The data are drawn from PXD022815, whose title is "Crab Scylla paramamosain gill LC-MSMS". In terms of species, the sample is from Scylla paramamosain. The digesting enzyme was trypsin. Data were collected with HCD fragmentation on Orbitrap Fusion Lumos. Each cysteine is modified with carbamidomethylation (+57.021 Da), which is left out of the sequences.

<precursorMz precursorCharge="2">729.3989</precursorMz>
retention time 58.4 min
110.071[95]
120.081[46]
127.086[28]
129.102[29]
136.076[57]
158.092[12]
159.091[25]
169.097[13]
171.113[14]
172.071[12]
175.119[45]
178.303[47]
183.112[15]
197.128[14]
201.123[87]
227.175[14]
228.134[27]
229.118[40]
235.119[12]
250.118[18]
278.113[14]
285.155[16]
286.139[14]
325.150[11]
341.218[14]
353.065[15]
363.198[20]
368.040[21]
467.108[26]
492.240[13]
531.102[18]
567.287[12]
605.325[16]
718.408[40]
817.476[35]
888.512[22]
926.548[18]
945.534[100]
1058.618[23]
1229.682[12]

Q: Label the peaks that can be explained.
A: [(175.119, "y1"), (363.198, "y3"), (492.240, "y4"), (605.325, "y5"), (718.408, "y6"), (817.476, "y7"), (888.512, "y8"), (945.534, "y9"), (1058.618, "y10"), (1229.682, "y12"), (229.118, "b2"), (286.139, "b3"), (158.092, "y1-NH3"), (201.123, "a2"), (171.113, "internal LG"), (172.071, "internal GN"), (227.175, "internal LI"), (228.134, "internal NL"), (285.155, "internal LGN"), (341.218, "internal LGAV")]

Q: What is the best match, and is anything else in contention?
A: DLGNLGAVLIETSR, 99%

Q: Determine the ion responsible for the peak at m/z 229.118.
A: You are looking at b2 at m/z 229.118, which corresponds to the first 2 residues (DL), charge 1+.

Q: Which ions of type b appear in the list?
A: b2 and b3.

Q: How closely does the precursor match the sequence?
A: The error is -3.6 ppm, given a calculated m/z of 729.4016.